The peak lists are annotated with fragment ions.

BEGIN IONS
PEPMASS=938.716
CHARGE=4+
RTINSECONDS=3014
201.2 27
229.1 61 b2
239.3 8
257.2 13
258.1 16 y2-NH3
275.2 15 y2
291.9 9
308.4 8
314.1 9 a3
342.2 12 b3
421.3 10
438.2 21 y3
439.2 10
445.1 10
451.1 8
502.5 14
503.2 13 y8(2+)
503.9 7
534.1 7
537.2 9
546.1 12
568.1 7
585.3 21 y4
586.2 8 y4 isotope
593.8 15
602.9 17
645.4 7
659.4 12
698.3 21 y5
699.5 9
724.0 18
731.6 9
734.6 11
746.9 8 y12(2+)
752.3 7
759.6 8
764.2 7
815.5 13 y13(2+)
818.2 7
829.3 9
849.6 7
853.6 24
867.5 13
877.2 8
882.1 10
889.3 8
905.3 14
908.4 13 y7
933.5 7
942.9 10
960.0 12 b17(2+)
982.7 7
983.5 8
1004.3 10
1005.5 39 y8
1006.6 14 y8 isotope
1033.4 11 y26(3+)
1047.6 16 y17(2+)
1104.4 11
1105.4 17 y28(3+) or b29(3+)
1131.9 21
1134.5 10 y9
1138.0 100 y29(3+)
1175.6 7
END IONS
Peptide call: IDIPSEHTSLHDSLIEMGFHKDDEPPILFYQK [high]
Elemental formula: C170H255N41O53S
Matched intensity: 49%
Cleavages seen: 14 of 31
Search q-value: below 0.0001
Protein: Uncharacterized N-acetyltransferase YitH (yitH, O06743)
Residues: 233-264
Taxon: Bacillus subtilis
Precursor neutral mass: 3750.835 Da

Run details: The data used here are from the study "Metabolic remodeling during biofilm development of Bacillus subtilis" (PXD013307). The specimen is from Bacillus subtilis subsp. subtilis NCIB 3610 = ATCC 6051 = DSM 10. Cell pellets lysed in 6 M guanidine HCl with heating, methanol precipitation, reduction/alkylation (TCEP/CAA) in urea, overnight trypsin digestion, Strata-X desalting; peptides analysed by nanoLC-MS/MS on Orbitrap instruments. The sample: strain: NCIB 3610; material: pellicle biofilm cells; time: 28 h. The proteins had been digested by trypsin. Dissociation method: HCD. Expect fragment mass errors of up to 0.5 m/z.